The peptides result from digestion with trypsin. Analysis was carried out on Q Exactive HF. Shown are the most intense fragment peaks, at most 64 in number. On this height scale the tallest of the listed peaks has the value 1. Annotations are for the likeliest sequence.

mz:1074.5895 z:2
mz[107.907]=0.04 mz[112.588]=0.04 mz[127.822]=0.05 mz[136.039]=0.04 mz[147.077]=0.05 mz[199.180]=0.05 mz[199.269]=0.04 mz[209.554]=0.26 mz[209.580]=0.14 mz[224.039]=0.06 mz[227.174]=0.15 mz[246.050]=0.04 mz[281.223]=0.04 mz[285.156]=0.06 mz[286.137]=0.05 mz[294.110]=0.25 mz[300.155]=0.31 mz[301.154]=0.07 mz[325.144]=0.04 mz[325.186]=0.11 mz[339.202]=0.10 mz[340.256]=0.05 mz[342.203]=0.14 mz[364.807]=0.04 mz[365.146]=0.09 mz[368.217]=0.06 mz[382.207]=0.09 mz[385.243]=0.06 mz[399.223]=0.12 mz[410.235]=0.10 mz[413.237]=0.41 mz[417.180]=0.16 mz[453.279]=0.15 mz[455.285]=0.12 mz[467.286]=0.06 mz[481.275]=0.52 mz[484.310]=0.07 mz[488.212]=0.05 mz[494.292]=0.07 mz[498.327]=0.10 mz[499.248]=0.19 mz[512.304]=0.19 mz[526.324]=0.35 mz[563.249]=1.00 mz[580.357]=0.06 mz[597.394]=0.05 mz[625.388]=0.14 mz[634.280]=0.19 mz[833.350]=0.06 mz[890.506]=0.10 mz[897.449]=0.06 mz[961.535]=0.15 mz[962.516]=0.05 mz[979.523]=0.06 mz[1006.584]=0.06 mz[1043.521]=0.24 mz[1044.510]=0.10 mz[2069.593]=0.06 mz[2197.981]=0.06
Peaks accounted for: 147.077 y_1; 294.110 y_2; 365.146 y_3; 563.249 y_5; 634.280 y_6; 1043.521 y_10; 300.155 b_3; 413.237 b_4; 526.324 b_5; 625.388 b_6; 1006.584 b_10; 499.248 y_5-64; 385.243 a_4; 498.327 a_5; 597.394 a_6; 199.180 int. LL-28; 227.174 int. LL; 285.156 int. VQG; 325.186 int. PVQ; 339.202 int. PIQ; 340.256 int. LLL; 342.203 int. DLL; 382.207 int. PVQG; 410.235 int. PIQA; 417.180 int. PTAM(ox); 455.285 int. DLLL; 481.275 int. PVQGV
Proposed sequence: ADLLLVPVQGVPIQAAPTAM(ox)Q [99%]
PTMs: oxidation on M20 | Molecular formula: C96H162N24O29S | Theoretical neutral mass: 2147.1660 Da | Explained intensity: 67% | Bonds covered: 11 of 20 | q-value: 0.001 | Measured neutral mass: 2147.164 Da | Stretches of unproven order: A1-L3, P7-G10, P12-A15, P17-T18